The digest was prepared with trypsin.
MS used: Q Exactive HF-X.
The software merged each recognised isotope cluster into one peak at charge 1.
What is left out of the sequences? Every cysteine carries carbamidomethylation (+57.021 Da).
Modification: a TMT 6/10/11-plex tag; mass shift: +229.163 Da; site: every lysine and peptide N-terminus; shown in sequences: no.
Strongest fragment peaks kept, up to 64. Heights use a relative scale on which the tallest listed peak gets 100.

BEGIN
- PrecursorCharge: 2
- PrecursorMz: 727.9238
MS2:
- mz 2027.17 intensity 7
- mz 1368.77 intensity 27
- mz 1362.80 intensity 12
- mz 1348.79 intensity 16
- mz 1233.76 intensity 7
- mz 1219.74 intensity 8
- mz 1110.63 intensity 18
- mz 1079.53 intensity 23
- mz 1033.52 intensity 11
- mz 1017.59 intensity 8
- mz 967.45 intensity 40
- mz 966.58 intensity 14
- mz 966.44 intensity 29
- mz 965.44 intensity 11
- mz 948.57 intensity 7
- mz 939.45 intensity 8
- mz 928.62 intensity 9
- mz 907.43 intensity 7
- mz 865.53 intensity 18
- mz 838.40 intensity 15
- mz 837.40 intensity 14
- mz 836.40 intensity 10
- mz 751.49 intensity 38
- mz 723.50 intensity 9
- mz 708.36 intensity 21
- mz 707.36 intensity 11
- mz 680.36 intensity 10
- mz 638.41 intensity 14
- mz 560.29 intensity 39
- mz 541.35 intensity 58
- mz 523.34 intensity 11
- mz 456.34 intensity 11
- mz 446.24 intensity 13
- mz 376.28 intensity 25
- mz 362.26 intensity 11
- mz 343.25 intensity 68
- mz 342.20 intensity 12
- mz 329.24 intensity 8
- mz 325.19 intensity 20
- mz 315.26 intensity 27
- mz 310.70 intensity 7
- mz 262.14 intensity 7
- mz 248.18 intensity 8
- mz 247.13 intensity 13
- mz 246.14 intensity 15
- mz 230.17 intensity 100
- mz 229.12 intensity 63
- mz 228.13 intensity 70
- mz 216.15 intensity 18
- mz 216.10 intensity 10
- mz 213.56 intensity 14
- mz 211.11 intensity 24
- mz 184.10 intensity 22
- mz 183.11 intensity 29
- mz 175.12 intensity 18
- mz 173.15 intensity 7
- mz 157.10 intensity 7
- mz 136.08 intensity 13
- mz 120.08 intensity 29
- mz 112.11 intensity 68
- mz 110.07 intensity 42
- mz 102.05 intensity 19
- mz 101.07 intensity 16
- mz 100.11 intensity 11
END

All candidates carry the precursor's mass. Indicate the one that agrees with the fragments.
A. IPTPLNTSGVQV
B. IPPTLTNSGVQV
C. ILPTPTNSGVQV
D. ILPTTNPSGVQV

Choose A, IPTPLNTSGVQV. Compare the matched b and y ions: 8 for A, 6 for B, 6 for C and 5 for D.

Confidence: 99%
Matched peaks:
intact tag: 230.17
y2-H2O: 228.13
b1: 343.25
y2-NH3: 229.12
b3: 541.35
b5: 751.49
a1: 315.26
int(PLN): 325.19
b6: 865.53
b9: 1110.63
imm Q: 101.07
y2: 246.14
b4: 638.41
b7: 966.58
b3-H2O: 523.34
a5: 723.50
b7-H2O: 948.57